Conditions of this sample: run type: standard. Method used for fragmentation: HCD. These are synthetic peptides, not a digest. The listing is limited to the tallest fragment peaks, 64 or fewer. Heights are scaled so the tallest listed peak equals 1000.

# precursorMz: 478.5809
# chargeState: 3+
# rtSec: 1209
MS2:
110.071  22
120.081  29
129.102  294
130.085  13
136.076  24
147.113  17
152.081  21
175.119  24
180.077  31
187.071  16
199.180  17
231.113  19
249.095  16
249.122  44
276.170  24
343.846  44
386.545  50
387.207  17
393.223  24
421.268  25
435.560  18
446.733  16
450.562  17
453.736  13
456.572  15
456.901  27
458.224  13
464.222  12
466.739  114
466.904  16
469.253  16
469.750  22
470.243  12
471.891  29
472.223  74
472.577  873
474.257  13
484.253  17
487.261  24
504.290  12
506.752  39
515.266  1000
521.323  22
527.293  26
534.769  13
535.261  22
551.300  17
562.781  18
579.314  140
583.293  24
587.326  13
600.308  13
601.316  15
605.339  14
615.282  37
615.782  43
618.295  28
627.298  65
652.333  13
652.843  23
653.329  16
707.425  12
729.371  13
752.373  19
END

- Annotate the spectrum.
  175.12 → y1 +R
466.74 → y8^2
515.27 → y9^2 +P
343.85 → y9^3
579.31 → y10^2 +K
386.55 → y10^3
652.84 → y11^2 +F
458.22 → y8-NH3^2
506.75 → y9-NH3^2
484.25 → b4-H2O
249.12 → a2
472.58 → precursor-H2O^3
276.17 → internal FK
120.08 → imm. F

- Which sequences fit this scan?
  EFKPPQMRGSTR (high, 99%)